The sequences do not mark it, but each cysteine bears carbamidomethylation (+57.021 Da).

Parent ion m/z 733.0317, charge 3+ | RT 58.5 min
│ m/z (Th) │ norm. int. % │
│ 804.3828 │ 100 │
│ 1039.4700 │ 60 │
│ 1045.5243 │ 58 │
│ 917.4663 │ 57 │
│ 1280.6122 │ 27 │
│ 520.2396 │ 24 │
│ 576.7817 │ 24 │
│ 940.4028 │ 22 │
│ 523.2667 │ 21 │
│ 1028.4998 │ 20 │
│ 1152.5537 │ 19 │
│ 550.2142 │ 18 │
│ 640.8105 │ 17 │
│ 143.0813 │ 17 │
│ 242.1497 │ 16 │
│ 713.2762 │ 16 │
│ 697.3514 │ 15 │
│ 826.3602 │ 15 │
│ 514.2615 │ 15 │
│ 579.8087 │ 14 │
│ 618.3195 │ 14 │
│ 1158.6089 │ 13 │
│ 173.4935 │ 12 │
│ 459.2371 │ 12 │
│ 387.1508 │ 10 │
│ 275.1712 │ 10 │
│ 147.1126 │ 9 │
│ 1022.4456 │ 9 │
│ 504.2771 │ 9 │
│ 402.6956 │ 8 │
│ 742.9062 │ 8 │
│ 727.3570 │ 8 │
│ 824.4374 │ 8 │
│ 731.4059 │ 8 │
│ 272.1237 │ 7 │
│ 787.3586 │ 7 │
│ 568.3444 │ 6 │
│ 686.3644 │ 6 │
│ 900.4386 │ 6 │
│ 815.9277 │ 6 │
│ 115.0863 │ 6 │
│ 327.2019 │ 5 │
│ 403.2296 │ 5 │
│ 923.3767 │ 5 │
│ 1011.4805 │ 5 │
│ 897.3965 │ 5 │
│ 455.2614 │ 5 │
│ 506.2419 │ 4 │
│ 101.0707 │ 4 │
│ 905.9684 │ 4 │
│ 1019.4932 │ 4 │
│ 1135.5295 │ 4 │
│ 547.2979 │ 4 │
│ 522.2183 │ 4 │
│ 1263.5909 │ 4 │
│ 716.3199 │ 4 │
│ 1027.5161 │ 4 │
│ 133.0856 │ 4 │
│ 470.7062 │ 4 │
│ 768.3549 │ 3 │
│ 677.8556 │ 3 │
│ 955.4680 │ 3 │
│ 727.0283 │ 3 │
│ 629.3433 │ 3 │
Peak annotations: 101.07 [immonium Q], 115.09 [a2], 143.08 [b2], 147.11 [y1], 242.15 [IQ internal], 272.12 [b3], 275.17 [y2], 327.20 [LNV internal], 387.15 [b4], 402.70 [y7++], 403.23 [y3], 455.26 [NVIQ internal], 459.24 [y8++], 504.28 [y4], 514.26 [y9-H2O++], 522.22 [a5], 523.27 [y9++], 550.21 [b5], 579.81 [y10++], 618.32 [y5], 629.34 [y11++], 677.86 [y12-NH3++], 686.36 [y12++], 713.28 [b6], 716.32 [y6-NH3], 727.03 [prec-H2O+++], 727.36 [prec-NH3+++], 742.91 [y13++], 787.36 [y7-NH3], 804.38 [y7], 815.93 [y14-NH3++], 824.44 [y14++], 826.36 [b7], 900.44 [y8-NH3], 905.97 [y15++], 917.47 [y8], 923.38 [b8-NH3], 940.40 [b8], 1011.48 [a9], 1019.49 [y17-NH3++], 1022.45 [b9-NH3], 1027.52 [y9-H2O], 1028.50 [y9-NH3], 1039.47 [b9], 1045.52 [y9], 1135.53 [b10-NH3], 1152.55 [b10], 1158.61 [y10], 1263.59 [b11-NH3], 1280.61 [b11]
Best candidate: AAEDYYLNVIQIADNTQQK
Confidence: 99%
Elemental formula: C96H149N25O34
Monoisotopic mass: 2196.0699 Da
Precursor error: +1.5 ppm
Cleavage: one end was not made by the enzyme

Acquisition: The protein sample was treated with trypsin for digestion. MS/MS on Orbitrap Fusion, fragmentation by HCD.